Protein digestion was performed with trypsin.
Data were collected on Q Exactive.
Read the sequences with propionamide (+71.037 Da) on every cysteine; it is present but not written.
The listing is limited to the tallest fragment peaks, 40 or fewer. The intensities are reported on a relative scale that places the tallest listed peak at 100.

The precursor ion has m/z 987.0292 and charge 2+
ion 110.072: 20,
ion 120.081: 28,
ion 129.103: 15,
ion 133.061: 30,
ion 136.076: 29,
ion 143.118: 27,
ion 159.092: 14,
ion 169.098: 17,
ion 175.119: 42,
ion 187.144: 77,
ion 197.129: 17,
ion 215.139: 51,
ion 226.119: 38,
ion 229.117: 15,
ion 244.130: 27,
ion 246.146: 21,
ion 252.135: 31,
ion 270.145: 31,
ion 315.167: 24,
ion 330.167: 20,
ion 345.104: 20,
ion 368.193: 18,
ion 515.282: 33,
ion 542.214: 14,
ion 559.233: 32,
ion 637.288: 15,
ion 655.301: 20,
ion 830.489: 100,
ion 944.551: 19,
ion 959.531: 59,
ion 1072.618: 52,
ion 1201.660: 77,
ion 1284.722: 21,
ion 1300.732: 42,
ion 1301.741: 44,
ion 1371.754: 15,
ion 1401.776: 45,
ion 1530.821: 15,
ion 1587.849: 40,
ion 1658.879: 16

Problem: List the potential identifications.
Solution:
- GSVAAGETVEIEPFNALLR: high

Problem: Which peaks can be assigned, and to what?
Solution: F immonium at 120.081; y1 at 175.119; b3-H2O at 226.119; internal VE at 229.117; b3 at 244.130; b4 at 315.167; internal ETV at 330.167; b5-H2O at 368.193; b8-H2O at 655.301; y7 at 830.489; y8 at 959.531; y9 at 1072.618; y10 at 1201.660; y11 at 1300.732; y11 M+1 at 1301.741; y12 at 1401.776; y13 at 1530.821; y14 at 1587.849; y15 at 1658.879

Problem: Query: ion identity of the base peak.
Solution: The signal at m/z 830.489 is annotated y7: the last 7 residues (PFNALLR), charge 1+.